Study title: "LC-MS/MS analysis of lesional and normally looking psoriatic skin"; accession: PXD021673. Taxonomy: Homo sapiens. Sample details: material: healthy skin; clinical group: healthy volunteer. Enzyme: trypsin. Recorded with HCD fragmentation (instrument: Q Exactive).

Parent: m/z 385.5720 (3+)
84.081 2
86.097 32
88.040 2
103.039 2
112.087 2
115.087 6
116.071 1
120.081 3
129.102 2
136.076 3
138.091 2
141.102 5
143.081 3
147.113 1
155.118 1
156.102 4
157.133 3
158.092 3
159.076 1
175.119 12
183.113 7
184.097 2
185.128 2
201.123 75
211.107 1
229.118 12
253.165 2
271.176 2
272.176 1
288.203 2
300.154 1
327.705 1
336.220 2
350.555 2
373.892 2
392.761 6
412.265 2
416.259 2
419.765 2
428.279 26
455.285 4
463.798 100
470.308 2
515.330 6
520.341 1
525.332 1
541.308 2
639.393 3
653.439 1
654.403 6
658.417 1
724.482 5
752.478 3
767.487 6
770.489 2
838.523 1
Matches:
* DLAALRVQLR | 0.99
Modifications: none | Calculated mass: 1153.6931 Da | Bond coverage: 9 of 9 | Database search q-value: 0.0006 | Precursor neutral mass: 1153.694 Da | Residues the ladder does not order: none
Labelled peaks:
immonium L/I	86.097
a1	88.040
immonium R-NH3	112.087
AA-CO internal	115.087
AA internal	143.081
LA-CO internal	157.133
y1-NH3	158.092
y1	175.119
LA internal	185.128
a2	201.123
b2-H2O	211.107
b2	229.118
y2-NH3	271.176
y2	288.203
b3	300.154
y5-NH3 2+	327.705
y5 2+	336.220
y6 2+	392.761
AALR internal	412.265
y3	416.259
y7-NH3 2+	419.765
y7 2+	428.279
y8-NH3 2+	455.285
y8 2+	463.798
y4	515.330
y9 2+	520.341
y5-NH3	654.403
y6-NH3	767.487
y7-NH3	838.523